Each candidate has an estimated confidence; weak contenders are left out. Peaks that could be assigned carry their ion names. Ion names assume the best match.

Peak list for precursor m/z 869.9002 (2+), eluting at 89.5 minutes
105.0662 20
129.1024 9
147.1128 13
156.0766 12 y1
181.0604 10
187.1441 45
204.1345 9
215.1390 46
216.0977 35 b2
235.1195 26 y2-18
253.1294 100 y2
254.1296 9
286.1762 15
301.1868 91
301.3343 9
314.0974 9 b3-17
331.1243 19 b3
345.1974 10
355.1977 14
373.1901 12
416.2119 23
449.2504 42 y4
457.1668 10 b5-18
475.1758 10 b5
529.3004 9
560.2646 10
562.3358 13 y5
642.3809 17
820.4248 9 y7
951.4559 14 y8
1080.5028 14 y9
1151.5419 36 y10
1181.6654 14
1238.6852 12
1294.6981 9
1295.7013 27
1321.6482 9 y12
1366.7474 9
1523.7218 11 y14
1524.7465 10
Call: SQDSGIAEMEELPVPH 0.99
Modifications: none
Formula: C73H115N19O28S
Calculated monoisotopic mass: 1737.7880 Da
Precursor mass error: -1.2 ppm
Explained intensity: 45%
Bonds covered: 12 of 15
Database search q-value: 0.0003
Source protein: Phytanoyl-CoA hydroxylase-interacting protein-like (Phyhipl, Q8BGT8)
Residues: 38-53
Species: Mus musculus
Precursor neutral mass: 1737.786 Da
Peptide ends: one end was not made by the enzyme
Residues the ladder does not order: S1-Q2, P13-V14

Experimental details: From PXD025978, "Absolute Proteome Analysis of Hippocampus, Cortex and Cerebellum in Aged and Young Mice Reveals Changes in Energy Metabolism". The sample was taken from Mus musculus. Experimental condition: strain: C57BL/10J; extract: SDS lysate, MED FASP LysC and trypsin digest. Proteolysis: trypsin. The spectra come from Q Exactive HF, and fragmentation was by HCD.